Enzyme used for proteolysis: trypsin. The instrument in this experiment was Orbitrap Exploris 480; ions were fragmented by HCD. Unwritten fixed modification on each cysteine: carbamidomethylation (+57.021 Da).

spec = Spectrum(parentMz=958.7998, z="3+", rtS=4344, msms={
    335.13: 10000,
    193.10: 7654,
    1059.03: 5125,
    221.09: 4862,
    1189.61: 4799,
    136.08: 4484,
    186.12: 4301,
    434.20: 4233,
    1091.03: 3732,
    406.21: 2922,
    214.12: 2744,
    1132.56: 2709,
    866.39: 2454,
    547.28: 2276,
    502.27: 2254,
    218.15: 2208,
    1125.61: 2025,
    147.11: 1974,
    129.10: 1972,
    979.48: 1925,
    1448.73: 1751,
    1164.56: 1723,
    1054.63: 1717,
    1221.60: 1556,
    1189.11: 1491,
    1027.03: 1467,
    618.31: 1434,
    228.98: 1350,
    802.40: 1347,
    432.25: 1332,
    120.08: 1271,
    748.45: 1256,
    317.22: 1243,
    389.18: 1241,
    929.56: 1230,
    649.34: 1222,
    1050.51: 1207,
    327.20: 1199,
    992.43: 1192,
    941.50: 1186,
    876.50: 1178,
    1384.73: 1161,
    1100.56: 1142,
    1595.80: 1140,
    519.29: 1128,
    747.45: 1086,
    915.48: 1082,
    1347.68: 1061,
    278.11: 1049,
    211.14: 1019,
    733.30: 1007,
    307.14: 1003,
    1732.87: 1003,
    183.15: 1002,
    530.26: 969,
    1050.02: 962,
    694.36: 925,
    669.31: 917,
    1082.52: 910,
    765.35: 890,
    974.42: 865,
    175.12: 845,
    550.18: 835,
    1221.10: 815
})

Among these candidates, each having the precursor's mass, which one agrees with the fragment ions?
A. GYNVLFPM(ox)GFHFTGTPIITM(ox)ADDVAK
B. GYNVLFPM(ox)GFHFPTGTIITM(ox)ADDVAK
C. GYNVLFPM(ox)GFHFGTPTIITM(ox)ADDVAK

A: GYNVLFPM(ox)GFHFTGTPIITM(ox)ADDVAK.

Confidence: near certain, 99%
Annotation: immonium F 120.08, y1-H2O 129.10, immonium Y 136.08, y1 147.11, int. PI-CO 183.15, int. NV-CO 186.12, a2 193.10, int. PI 211.14, int. NV 214.12, y2 218.15, b2 221.09, int. YN 278.11, a3 307.14, y3 317.22, int. NVL 327.20, b3 335.13, a4 406.21, y4 432.25, b4 434.20, a5 519.29, b5-NH3 530.26, b5 547.28, y6 618.31, b6 694.36, y7 765.35, y8-CH4SO 802.40, y8 866.39, y9-CH4SO 915.48, y9 979.48, y20-CH4SO++ 1059.03, y20-NH3++ 1082.52, y20++ 1091.03, y11-CH4SO 1125.61, b21++ 1164.56, y22-CH4SO++ 1189.11, y11 1189.61, y22++ 1221.10, y22++ iso1 1221.60, y13 1347.68, y14-CH4SO 1384.73, y14 1448.73, y15 1595.80, y16 1732.87